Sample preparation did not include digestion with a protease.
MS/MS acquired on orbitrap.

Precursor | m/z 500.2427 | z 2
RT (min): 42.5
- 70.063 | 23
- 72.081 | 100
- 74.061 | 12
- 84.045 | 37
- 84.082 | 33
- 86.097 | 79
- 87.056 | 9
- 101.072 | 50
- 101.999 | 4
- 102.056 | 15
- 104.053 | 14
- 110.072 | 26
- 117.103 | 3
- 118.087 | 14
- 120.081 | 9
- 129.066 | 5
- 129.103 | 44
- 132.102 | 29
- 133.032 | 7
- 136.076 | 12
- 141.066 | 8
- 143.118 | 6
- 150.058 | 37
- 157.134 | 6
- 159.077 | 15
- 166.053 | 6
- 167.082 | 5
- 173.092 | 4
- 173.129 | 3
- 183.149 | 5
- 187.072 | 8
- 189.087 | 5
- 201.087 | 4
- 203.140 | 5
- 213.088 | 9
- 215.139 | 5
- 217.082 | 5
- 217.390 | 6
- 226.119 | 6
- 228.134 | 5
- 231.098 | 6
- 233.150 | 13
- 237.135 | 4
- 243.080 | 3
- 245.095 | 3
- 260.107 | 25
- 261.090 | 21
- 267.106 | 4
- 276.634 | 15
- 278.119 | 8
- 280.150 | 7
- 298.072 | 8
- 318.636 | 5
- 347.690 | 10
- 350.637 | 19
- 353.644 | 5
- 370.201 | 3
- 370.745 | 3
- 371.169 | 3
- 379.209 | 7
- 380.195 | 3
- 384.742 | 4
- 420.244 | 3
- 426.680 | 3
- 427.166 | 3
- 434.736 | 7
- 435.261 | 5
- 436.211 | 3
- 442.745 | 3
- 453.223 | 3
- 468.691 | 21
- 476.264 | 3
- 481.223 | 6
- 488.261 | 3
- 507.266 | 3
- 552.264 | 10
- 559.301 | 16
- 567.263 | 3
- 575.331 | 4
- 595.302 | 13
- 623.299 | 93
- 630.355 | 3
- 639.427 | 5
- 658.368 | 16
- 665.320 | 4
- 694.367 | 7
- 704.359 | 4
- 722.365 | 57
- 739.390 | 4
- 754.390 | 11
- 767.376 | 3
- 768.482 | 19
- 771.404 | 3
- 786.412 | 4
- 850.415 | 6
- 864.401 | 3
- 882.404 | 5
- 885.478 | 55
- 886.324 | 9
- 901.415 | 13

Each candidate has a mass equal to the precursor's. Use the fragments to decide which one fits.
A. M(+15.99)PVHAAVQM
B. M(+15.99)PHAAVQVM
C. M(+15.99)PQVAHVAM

A
b and y ions matched in the spectrum: 9 for A, 4 for B and 3 for C.

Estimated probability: 99%
What each peak is:
70.063: immonium P
72.081: immonium V
84.045: immonium Q-NH3
101.072: immonium Q
104.053: immonium M
110.072: immonium H
150.058: y1+
245.095: b2+
260.107: y2-H2O+
261.090: y2-NH3+
276.634: b5++
278.119: y2+
379.209: internal-VHAA
476.264: internal-PVHAA
481.223: b4+
488.261: b5-CH4SO+
552.264: b5+
559.301: b6-CH4SO+
575.331: internal-PVHAAV
595.302: a6+
623.299: b6+
658.368: b7-CH4SO+
694.367: a7+
704.359: b7-H2O+
722.365: b7+
850.415: b8+